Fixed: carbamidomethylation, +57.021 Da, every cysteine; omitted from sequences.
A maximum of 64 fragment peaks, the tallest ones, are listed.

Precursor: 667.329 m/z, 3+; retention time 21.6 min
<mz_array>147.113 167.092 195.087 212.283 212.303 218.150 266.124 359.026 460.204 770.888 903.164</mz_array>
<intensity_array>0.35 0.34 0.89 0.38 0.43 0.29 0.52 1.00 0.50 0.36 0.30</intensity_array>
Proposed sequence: GHAGHPLNEAADERANAAAK
Conf.: 90%
Modified residues: none
Formula: C82H130N30O29
Share of listed intensity explained: 61%
Residues whose order the peaks leave open: G1-H2, G4-H5, P6-A18
Marked peaks: y1 +K 147.11, y2 +A 218.15, y15++ 770.89, b2 +GH 195.09, b3 +A 266.12, b5 +GH 460.20, a2 167.09

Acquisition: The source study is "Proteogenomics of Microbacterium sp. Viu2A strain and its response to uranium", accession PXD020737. Source organism: Microbacterium sp. Conditions of this sample: strain: Viu2A. Proteins were proteolysed with trypsin. The measurements were made on Q Exactive HF.